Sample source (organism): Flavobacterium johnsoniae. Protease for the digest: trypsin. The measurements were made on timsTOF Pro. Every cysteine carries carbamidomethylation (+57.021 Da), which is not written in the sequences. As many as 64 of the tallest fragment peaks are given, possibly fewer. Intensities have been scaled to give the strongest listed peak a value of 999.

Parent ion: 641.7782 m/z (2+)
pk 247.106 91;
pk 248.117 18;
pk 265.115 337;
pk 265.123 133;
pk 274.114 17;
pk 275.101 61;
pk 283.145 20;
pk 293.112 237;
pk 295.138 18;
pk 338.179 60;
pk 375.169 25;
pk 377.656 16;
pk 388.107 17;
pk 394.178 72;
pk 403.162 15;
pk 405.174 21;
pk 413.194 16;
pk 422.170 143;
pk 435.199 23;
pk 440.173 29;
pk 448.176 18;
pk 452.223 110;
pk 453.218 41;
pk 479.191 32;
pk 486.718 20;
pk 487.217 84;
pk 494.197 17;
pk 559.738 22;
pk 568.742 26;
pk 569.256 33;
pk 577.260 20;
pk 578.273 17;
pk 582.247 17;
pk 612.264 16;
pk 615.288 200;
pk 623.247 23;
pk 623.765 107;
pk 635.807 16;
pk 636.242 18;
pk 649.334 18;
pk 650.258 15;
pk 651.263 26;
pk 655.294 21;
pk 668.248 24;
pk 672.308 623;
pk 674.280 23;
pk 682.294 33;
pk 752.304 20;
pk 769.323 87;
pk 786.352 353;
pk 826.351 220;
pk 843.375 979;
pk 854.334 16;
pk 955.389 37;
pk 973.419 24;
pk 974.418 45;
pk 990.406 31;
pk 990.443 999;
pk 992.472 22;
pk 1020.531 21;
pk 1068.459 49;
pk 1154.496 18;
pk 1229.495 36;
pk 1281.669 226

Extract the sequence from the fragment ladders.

Precursor m/z 641.7782, charge 2+, neutral mass 1281.542 Da.

y series, C-terminal end first, starting from the mass of water plus a proton (19.018):
y2 338.179: +319.161 = perhaps R + Y (order unknown)
y3 452.223: +114.044 = N
y4 615.288: +163.065 = Y
y5 672.308: +57.020 = G
y6 786.352: +114.044 = N
y7 843.375: +57.023 = G
y8 990.443: +147.068 = F
Interval from the last y ion to the full peptide (MH+): 292.11 = perhaps E + Y (order unknown)

Putting the steps together: <gap 292.11>FGNGYN<gap 319.161>. This is not a full sequence.

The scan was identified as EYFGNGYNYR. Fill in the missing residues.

- EY: calculated 292.106, observed 292.11
- YR: calculated 319.164, observed 319.161
Its calculated mass is 1281.541 Da, and the precursor gives 1281.542.

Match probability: 99%
Peaks accounted for:
  990.44 y8
  843.38 y7
  672.31 y5
  786.35 y6
  265.12 a2
  293.11 b2
  826.35 y7-17
  615.29 y4
  422.17 b3-18
  452.22 y3
  769.32 y6-17
  487.22 y8-17^2+
  275.10 b2-18
  338.18 y2
  479.19 b4-18
  568.74 y9-17^2+
  973.42 y8-17
  435.20 y3-17
  655.29 y5-17
  577.26 y9^2+
  650.26 b6-18